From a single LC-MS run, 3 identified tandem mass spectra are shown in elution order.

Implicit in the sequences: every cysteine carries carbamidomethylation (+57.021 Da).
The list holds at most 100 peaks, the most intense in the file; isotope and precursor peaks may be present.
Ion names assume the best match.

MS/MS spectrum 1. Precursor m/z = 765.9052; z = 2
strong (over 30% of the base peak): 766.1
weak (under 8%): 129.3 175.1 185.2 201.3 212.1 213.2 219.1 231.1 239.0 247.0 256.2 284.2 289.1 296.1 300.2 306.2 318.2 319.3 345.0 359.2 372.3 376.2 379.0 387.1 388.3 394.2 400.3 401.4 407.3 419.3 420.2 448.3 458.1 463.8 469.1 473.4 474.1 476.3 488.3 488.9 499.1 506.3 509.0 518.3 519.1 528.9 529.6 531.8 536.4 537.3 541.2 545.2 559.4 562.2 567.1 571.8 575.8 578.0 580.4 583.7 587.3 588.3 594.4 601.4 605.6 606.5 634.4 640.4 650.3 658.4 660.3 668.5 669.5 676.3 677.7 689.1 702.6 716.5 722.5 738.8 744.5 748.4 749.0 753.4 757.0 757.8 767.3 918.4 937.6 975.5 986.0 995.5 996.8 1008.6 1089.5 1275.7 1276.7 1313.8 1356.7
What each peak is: 175.1 (y1), 256.2 (b2), 407.3 (b4-17), 506.3 (b5-17), 518.3 (y4-18), 536.4 (y4), 537.3 (y4 M+1), 594.4 (b6), 716.5 (y14^2), 757.0 (precursor-18^2), 937.6 (y9), 995.5 (b11), 1008.6 (y10), 1089.5 (y11-18), 1275.7 (y13), 1276.7 (y13 M+1), 1356.7 (b14)
Proposed sequence: VRPAVAGDGGDITFR (98%)
Calculated monoisotopic mass: 1529.7950 Da
Matched intensity: 13%
Cleavages seen: 6 of 14
Residues whose order the peaks leave open: P3-V5, G7-D11, I12-F14

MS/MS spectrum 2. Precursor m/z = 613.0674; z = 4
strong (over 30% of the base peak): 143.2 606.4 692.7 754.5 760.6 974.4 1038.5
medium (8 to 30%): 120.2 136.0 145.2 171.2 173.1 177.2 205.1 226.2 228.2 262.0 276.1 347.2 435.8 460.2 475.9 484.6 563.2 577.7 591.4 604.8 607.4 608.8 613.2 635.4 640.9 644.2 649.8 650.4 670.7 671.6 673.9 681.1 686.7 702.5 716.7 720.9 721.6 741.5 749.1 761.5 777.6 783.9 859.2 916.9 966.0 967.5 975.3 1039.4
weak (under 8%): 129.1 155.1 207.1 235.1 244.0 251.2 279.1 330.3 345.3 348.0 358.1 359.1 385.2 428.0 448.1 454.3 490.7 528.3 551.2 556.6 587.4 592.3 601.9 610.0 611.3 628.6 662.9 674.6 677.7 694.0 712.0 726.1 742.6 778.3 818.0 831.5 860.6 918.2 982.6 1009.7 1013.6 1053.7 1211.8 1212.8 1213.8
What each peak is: 120.2 (imm F), 136.0 (imm Y), 143.2 (a2), 171.2 (b2), 228.2 (b3), 345.3 (y3), 347.2 (a4), 484.6 (y8^2), 587.4 (y5), 606.4 (y10^2), 608.8 (precursor-18^4), 649.8 (y16^3), 670.7 (y11^2), 692.7 (y18^3), 702.5 (y6 or b19^3), 720.9 (y12^2), 760.6 (y20^3), 777.6 (y13^2), 859.2 (y14^2), 916.9 (y15^2), 967.5 (y8), 974.4 (y16^2), 1038.5 (y18^2), 1211.8 (y10), 1212.8 (y10 M+1)
Proposed sequence: GLGFGADDYLTKPFHKDELVAR (99%)
Calculated monoisotopic mass: 2448.2438 Da
Matched intensity: 46%
Cleavages seen: 13 of 21
Residues whose order the peaks leave open: G1-L2, G5-A6, P13-F14, H15-D17, E18-L19, V20-R22

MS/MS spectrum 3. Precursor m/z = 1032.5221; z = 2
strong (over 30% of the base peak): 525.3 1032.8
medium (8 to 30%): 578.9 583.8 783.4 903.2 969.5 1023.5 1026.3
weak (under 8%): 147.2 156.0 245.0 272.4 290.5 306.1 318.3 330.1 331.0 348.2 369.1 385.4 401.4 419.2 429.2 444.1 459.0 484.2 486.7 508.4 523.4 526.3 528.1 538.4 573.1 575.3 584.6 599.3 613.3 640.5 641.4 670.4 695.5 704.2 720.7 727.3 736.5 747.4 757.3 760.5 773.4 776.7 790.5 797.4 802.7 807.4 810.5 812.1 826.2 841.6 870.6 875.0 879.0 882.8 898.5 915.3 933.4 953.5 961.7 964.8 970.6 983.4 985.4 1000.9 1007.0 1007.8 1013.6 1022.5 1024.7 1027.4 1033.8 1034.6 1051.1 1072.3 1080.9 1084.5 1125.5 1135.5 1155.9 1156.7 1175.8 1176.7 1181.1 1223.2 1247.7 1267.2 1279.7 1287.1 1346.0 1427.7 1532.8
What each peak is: 330.1 (b3-18), 348.2 (b3), 369.1 (y3-18), 401.4 (b4-18), 419.2 (b4), 444.1 (y4), 573.1 (y5), 613.3 (y6-17), 704.2 (b7), 727.3 (y7), 841.6 (y8), 870.6 (b9-18), 1013.6 (y10), 1023.5 (precursor-18^2), 1176.7 (y11), 1247.7 (y12), 1532.8 (y15)
Proposed sequence: YLAAIDGLAYGDNPGEGLVR (90%)
Calculated monoisotopic mass: 2063.0324 Da
Matched intensity: 13%
Cleavages seen: 11 of 19
Residues whose order the peaks leave open: Y1-A3, D6-G7, G11-D12, P14-G15, G17-R20

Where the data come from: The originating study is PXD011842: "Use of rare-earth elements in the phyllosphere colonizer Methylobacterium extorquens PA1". Derived from Methylorubrum extorquens PA1. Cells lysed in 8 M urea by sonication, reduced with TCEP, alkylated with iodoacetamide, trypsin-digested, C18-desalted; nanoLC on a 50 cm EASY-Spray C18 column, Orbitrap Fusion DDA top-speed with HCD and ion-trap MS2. Conditions of this sample: strain: PA1; material: bacterial cells. Digest: trypsin. The instrument was Orbitrap Fusion, and the fragmentation method was HCD. The fragment scans are low resolution (about ±0.5 m/z).